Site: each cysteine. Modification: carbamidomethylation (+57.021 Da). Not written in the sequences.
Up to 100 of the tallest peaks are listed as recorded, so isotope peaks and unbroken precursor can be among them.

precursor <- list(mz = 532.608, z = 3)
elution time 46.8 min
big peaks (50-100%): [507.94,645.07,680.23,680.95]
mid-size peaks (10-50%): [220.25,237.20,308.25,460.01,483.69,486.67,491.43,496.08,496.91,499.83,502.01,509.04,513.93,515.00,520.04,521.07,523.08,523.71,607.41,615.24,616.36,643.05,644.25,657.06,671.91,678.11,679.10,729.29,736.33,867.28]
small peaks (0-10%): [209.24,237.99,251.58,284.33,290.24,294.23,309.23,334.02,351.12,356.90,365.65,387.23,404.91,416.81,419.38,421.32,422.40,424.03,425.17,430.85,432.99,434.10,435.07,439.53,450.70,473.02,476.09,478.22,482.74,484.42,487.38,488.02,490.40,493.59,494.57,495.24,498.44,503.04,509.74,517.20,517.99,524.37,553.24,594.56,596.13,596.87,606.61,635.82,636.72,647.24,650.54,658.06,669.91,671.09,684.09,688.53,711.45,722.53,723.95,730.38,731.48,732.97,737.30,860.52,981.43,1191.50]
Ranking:
1. VHAPPINMESVHMK[Label:13C(6)] (0.99)
Modified residues: a heavy SILAC label on K14 | Formula: C63[13C]6H112N20O19S2 | Matched intensity: 41% | Bond coverage: 10 of 13 | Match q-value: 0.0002 | Species: Mus musculus | Stretches of unproven order: P5-I6, V11-H12, M13-K14
Fragment annotation:
| m/z | ion |
|---|---|
| 520.04 | y4+ |
| 607.41 | y5+ |
| 736.33 | y6+ |
| 867.28 | y7+ |
| 434.10 | y7++ |
| 981.43 | y8+ |
| 491.43 | y8++ |
| 1191.50 | y10+ |
| 645.07 | y11++ |
| 680.23 | y12++ |
| 499.83 | y13+++ |
| 237.20 | b2+ |
| 615.24 | b6+ |
| 729.29 | b7+ |
| 430.85 | b8++ |
| 495.24 | b9++ |
| 657.06 | b12++ |
| 308.25 | b6++ or b3+ |
| 486.67 | b9-NH3++ or b9-H2O++ |
| 502.01 | b5+ or y4-H2O+ |
| 730.38 | b7+ iso1 |
| 737.30 | y6+ iso1 |

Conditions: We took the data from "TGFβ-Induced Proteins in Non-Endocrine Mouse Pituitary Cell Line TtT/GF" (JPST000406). This sample is of Mus musculus origin. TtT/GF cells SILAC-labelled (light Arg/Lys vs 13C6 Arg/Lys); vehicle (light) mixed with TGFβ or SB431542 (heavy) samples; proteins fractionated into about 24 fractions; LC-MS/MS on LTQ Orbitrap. Experimental condition: strain: TtT/GF; material: cultured cells; silac mix: vehicle (light) and SB431542 TGFβ receptor I inhibitor (heavy); fraction: fraction 16. The proteins had been digested by trypsin. Mass spectrometer: LTQ Orbitrap. Low-resolution MS/MS; allow 0.5 m/z on fragment masses.